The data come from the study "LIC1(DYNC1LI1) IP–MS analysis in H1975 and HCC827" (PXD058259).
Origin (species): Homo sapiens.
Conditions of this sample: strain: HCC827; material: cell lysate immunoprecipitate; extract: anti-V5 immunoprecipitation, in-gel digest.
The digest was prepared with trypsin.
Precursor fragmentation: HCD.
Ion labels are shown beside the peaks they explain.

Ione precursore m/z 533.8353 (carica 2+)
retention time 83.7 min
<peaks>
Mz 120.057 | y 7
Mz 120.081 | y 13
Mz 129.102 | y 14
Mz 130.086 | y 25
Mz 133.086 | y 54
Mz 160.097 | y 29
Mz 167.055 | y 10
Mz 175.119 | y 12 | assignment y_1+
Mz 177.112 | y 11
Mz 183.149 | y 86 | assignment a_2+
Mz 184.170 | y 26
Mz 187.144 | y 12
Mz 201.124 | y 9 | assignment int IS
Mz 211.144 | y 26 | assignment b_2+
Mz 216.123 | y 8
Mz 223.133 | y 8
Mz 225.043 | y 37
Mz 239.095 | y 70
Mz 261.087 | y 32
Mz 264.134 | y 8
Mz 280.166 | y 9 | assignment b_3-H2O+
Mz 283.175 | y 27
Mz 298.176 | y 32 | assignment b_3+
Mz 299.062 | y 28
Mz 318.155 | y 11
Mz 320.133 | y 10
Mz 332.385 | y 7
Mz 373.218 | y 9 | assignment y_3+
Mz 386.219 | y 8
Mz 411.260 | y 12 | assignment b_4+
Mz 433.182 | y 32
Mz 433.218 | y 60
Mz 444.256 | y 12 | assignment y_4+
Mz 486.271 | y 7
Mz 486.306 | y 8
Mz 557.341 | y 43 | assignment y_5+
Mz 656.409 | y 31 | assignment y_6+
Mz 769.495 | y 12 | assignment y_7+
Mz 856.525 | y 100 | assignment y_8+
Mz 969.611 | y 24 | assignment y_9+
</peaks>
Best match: PISLVLAPTR
Probability: 0.99
Molecular formula: C49H87N13O13; Calculated mass: 1065.6546 Da; Share of listed intensity explained: 43%; Cleavages seen: 8 of 9; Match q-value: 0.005; Observed mass: 1065.656 Da; Cleavage: one end was not made by the enzyme; Order taken from the database: P8-T9